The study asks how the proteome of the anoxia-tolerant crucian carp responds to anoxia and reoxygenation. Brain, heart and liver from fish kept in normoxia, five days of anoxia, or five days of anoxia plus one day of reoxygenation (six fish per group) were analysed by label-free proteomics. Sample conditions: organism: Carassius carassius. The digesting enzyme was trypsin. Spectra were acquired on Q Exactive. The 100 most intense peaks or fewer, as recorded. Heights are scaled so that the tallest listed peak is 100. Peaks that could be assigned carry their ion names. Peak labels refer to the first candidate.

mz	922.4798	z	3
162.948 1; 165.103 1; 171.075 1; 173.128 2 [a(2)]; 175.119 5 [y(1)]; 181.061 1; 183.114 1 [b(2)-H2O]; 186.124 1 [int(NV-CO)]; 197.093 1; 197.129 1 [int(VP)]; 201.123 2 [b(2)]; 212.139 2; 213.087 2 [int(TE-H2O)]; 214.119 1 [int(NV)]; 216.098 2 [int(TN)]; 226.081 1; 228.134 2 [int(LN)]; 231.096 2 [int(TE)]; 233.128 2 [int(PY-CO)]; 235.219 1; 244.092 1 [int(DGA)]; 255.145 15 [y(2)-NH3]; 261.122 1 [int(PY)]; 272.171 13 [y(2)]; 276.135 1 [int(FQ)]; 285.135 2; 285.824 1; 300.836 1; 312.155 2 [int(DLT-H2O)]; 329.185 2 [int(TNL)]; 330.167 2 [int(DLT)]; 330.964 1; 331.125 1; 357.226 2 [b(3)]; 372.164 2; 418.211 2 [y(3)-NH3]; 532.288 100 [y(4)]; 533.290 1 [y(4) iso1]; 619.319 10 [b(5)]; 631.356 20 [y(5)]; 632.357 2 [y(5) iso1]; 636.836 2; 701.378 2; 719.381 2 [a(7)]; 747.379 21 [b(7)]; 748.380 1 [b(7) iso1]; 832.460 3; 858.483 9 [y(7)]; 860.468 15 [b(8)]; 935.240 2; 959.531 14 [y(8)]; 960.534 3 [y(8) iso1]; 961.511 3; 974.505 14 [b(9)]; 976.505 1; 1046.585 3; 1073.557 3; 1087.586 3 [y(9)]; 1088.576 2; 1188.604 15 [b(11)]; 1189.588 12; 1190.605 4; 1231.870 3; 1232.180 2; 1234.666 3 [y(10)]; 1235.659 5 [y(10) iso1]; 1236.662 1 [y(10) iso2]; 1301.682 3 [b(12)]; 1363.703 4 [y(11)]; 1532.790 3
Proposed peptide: SLRFDGALNVDLTEFQTNLVPYPR, 0.99
Modifications: none; Formula: C125H193N33O38; Calculated monoisotopic mass: 2764.4184 Da; Mass error: -0.3 ppm; Intensity explained: 83%; Backbone bonds with an ion: 17 of 23; Neutral mass: 2764.418 Da